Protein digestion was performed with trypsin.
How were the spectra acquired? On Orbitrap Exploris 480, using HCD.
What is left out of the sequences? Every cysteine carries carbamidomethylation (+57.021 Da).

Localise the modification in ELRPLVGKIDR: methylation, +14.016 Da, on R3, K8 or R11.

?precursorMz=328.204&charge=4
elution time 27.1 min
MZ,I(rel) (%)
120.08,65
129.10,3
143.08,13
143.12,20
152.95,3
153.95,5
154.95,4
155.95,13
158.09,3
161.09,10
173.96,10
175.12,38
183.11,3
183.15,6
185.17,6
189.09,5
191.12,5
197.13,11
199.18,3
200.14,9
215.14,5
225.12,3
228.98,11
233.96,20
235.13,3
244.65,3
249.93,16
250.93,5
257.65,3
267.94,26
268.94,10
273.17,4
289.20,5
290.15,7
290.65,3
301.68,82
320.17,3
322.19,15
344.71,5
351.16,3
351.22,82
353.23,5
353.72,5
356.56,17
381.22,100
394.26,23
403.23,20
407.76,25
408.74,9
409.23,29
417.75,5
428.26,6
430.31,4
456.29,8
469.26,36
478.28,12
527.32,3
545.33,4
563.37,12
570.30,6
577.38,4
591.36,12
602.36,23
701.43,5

Localization to K8 is in line with y1 at 175.12, y2 at 290.15 and y3 at 403.23; localization to R11 is not. Compatible with y5²⁺ at 301.68, y6²⁺ at 351.22 and y7²⁺ at 407.76: K8. Not compatible: R3. It is on K8, making the peptide ELRPLVGK(me)IDR.

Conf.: fairly high
Identified fragments: 158.09 [y1-NH3], 175.12 [y1], 191.12 [b3-H2O²⁺], 200.14 [GK(me) internal], 215.14 [a2], 225.12 [b2-H2O], 273.17 [y4²⁺], 290.15 [y2], 301.68 [y5²⁺], 351.22 [y6²⁺], 356.56 [y9³⁺], 381.22 [b3-H2O], 394.26 [y10³⁺], 403.23 [y3], 407.76 [y7²⁺], 456.29 [y8²⁺], 478.28 [b4-H2O], 591.36 [b5-H2O], 602.36 [y5], 701.43 [y6]